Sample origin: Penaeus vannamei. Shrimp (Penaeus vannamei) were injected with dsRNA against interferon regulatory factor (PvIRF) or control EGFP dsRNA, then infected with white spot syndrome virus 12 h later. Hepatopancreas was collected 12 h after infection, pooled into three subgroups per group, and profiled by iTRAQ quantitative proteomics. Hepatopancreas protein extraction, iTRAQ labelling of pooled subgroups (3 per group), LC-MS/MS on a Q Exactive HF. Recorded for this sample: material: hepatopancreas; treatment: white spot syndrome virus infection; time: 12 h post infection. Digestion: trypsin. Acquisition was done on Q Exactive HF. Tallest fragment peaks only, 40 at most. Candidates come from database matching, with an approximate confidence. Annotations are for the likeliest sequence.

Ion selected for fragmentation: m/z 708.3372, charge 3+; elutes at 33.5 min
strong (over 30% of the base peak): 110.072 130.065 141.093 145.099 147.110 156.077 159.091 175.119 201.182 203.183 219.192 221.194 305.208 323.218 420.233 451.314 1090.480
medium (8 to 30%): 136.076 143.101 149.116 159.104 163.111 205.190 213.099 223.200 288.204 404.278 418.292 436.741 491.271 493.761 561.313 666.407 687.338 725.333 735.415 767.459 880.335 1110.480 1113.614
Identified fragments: y1 +R (175.119); y2 +L (288.204); y4 +SW (561.313); b1 +[+304.2054]-V (404.278); b4 +TTE (735.415); b5^2 +H (436.741); b6^2 +N (493.761); imm H (110.072); imm W (159.091)
Assignment: [+304.2054]-VTTEHNM[+15.9949]DNAESWLR (confidence 0.99)
Chemical formula: C82[13C]7H139N26[15N]O31S
Calculated monoisotopic mass: 2122.0056 Da
Precursor mass error: -7.5 ppm
Bonds covered: 7 of 14
Neutral mass: 2121.990 Da
Order not fixed by the main ion series: T2-E4, M7-E11, S12-W13